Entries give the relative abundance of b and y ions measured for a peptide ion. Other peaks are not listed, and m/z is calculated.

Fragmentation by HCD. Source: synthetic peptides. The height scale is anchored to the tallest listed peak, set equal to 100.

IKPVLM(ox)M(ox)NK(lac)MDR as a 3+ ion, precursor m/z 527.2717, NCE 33
175.119	72	y1
242.186	52	b2
290.146	41	y2
311.155	4	y4++
421.186	100	y3
438.307	12	b4
441.694	8	y6++
515.212	24	y7++
551.392	5	b5
571.754	25	y8++
621.302	64	y4
669.814	71	y10++
733.862	20	y11++
735.345	80	y5
882.381	42	y6
1029.416	26	y7
1142.500	35	y8

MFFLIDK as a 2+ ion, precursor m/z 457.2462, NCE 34
147.113	69	y1
262.140	100	y2
279.116	16	b2
375.224	60	y3
488.308	25	y4
635.376	45	y5
782.445	22	y6

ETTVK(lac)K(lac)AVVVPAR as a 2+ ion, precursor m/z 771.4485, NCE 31
175.119	42	y1
231.098	7	b2
246.156	3	y2
332.145	16	b3
343.209	100	y3
431.214	14	b4
442.277	43	y4
456.287	4	y8++
541.346	45	y5
556.345	11	y9++
600.348	2	b10++
631.330	6	b5
640.414	40	y6
684.393	8	b12++
711.451	63	y7
831.446	9	b6
902.483	8	b7
911.567	54	y8
1001.551	3	b8
1100.620	1	b9
1111.683	64	y9
1210.752	10	y10
1311.799	5	y11
1367.778	1	b12